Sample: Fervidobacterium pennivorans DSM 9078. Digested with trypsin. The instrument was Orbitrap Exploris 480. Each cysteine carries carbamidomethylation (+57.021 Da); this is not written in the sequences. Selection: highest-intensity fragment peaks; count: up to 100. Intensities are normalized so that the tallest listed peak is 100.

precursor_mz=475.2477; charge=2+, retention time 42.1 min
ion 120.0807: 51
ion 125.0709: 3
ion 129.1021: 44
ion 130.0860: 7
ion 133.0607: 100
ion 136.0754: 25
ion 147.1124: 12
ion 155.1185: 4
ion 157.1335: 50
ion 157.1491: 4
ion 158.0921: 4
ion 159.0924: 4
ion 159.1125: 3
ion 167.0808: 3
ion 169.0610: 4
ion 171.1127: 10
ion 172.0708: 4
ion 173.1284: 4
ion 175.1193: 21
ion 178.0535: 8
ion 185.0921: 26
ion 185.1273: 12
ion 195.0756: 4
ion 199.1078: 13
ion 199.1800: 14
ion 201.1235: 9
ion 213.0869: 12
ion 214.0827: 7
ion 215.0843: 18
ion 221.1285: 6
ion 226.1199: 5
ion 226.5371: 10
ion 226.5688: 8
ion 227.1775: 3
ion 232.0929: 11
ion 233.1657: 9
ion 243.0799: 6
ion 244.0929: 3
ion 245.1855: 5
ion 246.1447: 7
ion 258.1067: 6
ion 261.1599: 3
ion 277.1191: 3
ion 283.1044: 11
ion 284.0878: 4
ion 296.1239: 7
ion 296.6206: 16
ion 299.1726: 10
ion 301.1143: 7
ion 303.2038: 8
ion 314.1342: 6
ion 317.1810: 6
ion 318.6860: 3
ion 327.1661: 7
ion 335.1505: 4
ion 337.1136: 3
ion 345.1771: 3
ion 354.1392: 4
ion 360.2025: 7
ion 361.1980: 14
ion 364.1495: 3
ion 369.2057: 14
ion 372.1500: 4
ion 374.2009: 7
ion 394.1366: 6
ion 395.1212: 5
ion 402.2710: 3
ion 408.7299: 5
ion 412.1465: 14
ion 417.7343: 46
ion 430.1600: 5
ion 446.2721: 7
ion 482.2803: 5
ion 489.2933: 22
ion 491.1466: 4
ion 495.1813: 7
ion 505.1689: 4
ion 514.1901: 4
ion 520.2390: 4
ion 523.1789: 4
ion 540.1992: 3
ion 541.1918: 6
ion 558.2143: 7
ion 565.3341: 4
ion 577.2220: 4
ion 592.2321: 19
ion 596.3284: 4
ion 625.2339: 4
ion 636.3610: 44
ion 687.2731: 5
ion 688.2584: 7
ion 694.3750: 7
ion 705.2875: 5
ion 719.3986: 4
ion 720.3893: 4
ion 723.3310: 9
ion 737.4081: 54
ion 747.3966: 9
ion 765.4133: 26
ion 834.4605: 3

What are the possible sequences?
1. DPTFKWR	high, 99%

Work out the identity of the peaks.
120.0807 → immonium F
158.0921 → y1-NH3
159.0924 → immonium W
175.1193 → y1
185.0921 → a2
195.0756 → b2-H2O
213.0869 → b2
296.1239 → b3-H2O
314.1342 → b3
318.6860 → y4++
360.2025 → y5-H2O++
361.1980 → y2
369.2057 → y5++
408.7299 → y6-H2O++
417.7343 → y6++
489.2933 → y3
636.3610 → y4
719.3986 → y5-H2O
720.3893 → y5-NH3
737.4081 → y5
834.4605 → y6

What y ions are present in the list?
y1, y2, y3, y4, y5 and y6.